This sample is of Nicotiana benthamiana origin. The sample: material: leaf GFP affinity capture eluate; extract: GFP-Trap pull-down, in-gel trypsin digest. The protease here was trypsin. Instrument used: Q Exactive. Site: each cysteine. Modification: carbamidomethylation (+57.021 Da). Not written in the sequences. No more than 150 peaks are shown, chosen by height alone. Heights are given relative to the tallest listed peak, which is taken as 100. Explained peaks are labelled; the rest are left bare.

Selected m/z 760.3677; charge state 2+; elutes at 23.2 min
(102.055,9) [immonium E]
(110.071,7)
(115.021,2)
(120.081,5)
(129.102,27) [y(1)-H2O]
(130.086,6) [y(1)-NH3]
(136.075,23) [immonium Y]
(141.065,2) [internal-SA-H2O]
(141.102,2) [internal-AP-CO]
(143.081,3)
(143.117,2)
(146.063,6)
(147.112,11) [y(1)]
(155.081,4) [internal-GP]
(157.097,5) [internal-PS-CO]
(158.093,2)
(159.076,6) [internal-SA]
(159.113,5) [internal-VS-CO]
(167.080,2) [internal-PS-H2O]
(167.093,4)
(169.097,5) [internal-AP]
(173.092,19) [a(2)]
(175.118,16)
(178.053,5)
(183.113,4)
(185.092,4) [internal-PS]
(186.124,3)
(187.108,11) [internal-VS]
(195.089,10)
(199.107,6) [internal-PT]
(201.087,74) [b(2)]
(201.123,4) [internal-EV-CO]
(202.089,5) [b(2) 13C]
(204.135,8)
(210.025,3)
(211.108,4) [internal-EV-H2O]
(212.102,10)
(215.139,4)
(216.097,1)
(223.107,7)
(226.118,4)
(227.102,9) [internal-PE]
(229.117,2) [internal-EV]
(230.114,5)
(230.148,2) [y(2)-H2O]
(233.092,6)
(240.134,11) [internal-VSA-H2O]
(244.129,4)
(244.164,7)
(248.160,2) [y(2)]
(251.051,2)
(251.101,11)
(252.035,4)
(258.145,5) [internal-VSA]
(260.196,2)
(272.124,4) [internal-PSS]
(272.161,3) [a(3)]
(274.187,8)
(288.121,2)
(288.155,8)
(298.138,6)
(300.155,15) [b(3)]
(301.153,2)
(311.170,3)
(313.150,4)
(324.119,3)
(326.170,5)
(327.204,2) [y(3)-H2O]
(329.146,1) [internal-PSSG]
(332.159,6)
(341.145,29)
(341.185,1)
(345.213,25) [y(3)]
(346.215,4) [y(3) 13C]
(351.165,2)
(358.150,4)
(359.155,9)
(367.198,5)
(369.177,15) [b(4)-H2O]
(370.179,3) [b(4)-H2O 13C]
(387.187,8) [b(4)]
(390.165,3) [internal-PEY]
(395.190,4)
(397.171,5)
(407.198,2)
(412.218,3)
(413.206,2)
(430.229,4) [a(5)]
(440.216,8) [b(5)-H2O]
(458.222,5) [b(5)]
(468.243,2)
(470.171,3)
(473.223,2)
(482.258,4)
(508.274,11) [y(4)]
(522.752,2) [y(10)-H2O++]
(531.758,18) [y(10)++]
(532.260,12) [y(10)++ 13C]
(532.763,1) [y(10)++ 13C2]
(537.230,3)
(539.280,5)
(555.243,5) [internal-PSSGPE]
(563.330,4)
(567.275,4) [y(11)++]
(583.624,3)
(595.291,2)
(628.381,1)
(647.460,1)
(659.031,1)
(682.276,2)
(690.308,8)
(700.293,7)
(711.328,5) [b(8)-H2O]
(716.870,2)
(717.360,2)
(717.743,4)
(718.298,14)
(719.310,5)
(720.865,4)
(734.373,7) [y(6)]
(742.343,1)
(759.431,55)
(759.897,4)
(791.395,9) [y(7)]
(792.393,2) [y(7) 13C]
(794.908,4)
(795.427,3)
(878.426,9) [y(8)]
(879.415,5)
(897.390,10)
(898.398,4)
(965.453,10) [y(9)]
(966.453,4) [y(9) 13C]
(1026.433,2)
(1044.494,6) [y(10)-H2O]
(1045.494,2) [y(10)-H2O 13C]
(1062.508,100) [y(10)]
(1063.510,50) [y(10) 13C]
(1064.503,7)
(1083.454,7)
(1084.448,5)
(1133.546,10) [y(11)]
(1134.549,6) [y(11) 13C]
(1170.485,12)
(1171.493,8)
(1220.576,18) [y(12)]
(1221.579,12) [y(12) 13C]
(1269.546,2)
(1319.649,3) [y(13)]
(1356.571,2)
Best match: AEVSAPSSGPEYPTK (very strong)
Formula: C66H102N16O25
Calculated monoisotopic mass: 1518.7202 Da
Intensity explained: 59%
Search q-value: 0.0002
Observed mass: 1518.721 Da
Residues whose order the peaks leave open: A1-E2, P10-E11